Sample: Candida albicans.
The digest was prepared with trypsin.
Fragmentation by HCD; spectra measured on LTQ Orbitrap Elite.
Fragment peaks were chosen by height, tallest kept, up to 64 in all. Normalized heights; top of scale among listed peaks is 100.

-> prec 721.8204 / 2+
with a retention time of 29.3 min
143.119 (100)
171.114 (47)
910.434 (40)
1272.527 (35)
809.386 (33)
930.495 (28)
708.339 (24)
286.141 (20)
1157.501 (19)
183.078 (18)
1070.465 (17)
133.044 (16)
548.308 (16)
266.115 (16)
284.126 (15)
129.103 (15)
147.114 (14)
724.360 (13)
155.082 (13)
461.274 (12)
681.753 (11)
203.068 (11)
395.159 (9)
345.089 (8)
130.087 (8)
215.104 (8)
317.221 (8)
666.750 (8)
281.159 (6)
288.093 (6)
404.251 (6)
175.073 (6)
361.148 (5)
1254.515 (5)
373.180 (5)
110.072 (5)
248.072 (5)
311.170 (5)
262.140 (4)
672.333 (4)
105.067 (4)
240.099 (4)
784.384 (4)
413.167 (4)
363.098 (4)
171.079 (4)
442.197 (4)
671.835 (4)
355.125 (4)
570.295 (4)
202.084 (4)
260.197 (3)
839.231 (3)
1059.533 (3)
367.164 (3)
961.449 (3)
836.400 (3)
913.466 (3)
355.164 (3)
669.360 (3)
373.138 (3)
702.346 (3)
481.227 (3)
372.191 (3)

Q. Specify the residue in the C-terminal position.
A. K, lysine.

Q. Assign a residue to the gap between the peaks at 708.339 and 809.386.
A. The difference is 101.047, which corresponds to threonine (T), residue mass 101.048.

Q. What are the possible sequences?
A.
1. AVDSC(cam)TTC(cam)SGSGLK (secure, 99%)

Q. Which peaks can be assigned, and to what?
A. 147.114 is y1 +K | 260.197 is y2 +L | 317.221 is y3 +G | 404.251 is y4 +S | 461.274 is y5 +G | 548.308 is y6 +S | 708.339 is y7 +C(cam) | 809.386 is y8 +T | 910.434 is y9 +T | 1070.465 is y10 +C(cam) | 1157.501 is y11 +S | 1272.527 is y12 +D | 171.114 is b2 +AV | 286.141 is b3 +D | 129.103 is y1-H2O | 130.087 is y1-NH3 | 1254.515 is y12-H2O | 355.164 is b4-H2O | 143.119 is a2 | 175.073 is int. DS-CO | 202.084 is int. GSG | 203.068 is int. DS | 215.104 is int. VD | 248.072 is int. SC(cam) | 345.089 is int. DSC(cam)-H2O | 363.098 is int. DSC(cam) | 133.044 is imm C(cam)

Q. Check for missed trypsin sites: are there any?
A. Count: 0.